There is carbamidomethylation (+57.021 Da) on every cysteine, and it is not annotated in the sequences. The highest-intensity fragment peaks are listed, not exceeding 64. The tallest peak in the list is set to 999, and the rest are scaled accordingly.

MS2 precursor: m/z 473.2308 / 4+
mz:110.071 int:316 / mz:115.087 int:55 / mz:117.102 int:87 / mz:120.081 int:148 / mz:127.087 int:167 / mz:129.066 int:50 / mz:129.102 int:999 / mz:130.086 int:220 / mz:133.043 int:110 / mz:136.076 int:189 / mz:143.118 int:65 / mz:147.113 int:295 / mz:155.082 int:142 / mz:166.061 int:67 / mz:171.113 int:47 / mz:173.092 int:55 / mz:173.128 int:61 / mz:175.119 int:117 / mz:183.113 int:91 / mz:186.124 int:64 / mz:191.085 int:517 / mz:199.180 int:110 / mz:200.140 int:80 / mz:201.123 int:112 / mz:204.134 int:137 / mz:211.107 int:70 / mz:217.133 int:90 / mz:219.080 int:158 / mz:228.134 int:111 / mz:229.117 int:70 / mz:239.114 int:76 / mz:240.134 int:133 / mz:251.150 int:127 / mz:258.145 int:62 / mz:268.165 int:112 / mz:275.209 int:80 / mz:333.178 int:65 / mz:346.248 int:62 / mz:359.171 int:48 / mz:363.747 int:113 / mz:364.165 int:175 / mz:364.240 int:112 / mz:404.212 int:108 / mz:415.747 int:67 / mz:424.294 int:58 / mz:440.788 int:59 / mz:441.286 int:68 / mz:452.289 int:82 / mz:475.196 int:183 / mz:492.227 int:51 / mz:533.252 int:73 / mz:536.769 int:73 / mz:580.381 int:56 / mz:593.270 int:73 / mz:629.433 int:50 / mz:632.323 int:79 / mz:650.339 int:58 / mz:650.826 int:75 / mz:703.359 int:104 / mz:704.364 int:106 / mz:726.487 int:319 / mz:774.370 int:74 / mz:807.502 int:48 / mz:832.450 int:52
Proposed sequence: IIHTGEKPFNCTQCGK [0.90]
Mods: only the fixed ones
Chemical formula: C80H128N24O25S2
Error: +0.9 ppm
Share of listed intensity explained: 37%
Order taken from the database: I1-C11
Peak labels: 110.071: Imm-H; 120.081: Imm-F; 129.102: y(1)-H2O; 130.086: y(1)-NH3; 133.043: Imm-C(cam); 147.113: y(1); 186.124: y(2)-H2O; 199.180: a(2); 204.134: y(2); 359.171: internal PFN; 364.165: y(3); 475.196: y(4)-NH3; 492.227: y(4); 593.270: y(5)

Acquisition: Sample conditions: run type: standard. Frag. method: HCD. No biological sample was used; the peptides were synthesised.